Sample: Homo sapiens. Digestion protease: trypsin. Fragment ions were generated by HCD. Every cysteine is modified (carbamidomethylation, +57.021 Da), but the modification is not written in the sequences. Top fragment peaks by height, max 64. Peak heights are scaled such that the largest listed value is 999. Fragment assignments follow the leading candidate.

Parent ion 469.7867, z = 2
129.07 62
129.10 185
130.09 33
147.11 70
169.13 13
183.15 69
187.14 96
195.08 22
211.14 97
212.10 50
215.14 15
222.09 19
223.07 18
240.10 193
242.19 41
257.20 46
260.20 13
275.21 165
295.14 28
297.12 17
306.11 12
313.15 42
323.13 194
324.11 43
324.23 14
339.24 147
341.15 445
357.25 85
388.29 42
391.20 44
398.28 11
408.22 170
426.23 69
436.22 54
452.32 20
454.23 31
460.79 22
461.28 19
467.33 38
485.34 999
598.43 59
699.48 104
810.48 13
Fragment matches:
147.11: y1 +K
275.21: y2 +K
388.29: y3 +L
485.34: y4 +P
598.43: y5 +I
699.48: y6 +T
240.10: b2 +[Gln->pyro-Glu]-QQ
341.15: b3 +T
454.23: b4 +I
129.10: y1-H2O
130.09: y1-NH3
257.20: y2-H2O
467.33: y4-H2O
222.09: b2-H2O
223.07: b2-NH3
323.13: b3-H2O
436.22: b4-H2O
212.10: a2
313.15: a3
426.23: a4
460.79: prec-H2O++
461.28: prec-NH3++
183.15: internal-IP-CO
187.14: internal-TI-CO
211.14: internal-IP
215.14: internal-TI
242.19: internal-LK
324.23: internal-IPL
339.24: internal-PLK
452.32: internal-IPLK
Peptide call: [Gln->pyro-Glu]-QQTIPLKK (99%)
Monoisotopic mass: 937.5597 Da; Explained intensity: 86%; Backbone bonds with an ion: 6 of 7; Taxon: Homo sapiens